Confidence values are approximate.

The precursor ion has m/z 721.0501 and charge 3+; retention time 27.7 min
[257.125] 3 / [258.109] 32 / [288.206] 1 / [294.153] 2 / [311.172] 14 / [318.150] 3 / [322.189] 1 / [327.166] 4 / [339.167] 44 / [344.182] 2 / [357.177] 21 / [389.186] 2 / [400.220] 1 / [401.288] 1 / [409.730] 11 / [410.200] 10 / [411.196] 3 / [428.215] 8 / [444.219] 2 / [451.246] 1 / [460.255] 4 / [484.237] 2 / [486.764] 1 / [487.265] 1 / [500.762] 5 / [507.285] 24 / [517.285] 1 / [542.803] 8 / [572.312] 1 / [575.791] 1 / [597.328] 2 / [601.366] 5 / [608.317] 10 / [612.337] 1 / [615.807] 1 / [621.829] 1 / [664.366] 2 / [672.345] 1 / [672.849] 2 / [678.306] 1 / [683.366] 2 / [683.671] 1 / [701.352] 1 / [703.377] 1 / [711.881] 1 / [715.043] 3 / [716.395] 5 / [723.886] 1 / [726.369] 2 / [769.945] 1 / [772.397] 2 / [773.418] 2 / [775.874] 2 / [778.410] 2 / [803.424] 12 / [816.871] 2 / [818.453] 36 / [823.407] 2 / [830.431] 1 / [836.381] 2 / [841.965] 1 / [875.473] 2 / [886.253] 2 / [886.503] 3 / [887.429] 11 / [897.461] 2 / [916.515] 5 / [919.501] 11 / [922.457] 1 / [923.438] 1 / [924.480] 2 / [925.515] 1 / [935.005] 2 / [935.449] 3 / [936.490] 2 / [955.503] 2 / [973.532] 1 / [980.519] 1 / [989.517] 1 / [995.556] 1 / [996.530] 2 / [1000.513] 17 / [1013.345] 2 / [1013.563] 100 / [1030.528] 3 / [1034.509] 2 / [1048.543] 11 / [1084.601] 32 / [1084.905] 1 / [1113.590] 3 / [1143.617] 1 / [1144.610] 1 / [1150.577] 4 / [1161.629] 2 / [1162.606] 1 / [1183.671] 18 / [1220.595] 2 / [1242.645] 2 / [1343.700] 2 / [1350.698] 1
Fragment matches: 322.189 y2, 608.317 y5, 818.453 y7, 409.730 y7++, 919.501 y8, 460.255 y8++, 1048.543 y9, 1161.629 y10, 318.150 b3, 389.186 b4, 517.285 b5, 887.429 b9, 444.219 b9++, 1000.513 b10, 500.762 b10++, 1113.590 b11, 1242.645 b12, 621.829 b12++, 1343.700 b13, 672.345 b13++, 451.246 y8-H2O++, 1030.528 y9-H2O, 1143.617 y10-H2O, 1144.610 y10-NH3, 572.312 y10-H2O++, 715.043 precursor-H2O+++, 344.182 int IET, 400.220 int ITAN, 597.328 int PSGEII, 672.849 b13++ iso1
Interpretation: GLM[Oxidation]AKPSGEIIETPITANFR
How sure: high, 99%
Other candidates: -
Modifications: oxidation on M3 | Precursor mass error: +1.7 ppm | Matched intensity: 26% | Cleavages seen: 10 of 19 | From protein: DNA-directed RNA polymerase subunit beta' (rpoC, Q1D7U2) | Position in protein: 736-755 | Taxon: Myxococcus xanthus | Measured neutral mass: 2160.128 Da | Order taken from the database: G1-M3, P6-E9, P14-I15, T16-N18, F19-R20
Likely co-fragmented peptide: EQVAPLSDAELLR/2 at m/z 720.89, with 258.109 b2, 288.206 y2, 357.177 b3, 401.288 y3, 428.215 b4, 601.366 y5, 716.395 y6, 803.424 y7, 916.515 y8, 1013.563 y9, 1084.601 y10, 1183.671 y11

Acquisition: Biological source: Myxococcus xanthus DK 1622. Digest: trypsin. MS instrument: Orbitrap Exploris 480 | fragmentation: HCD.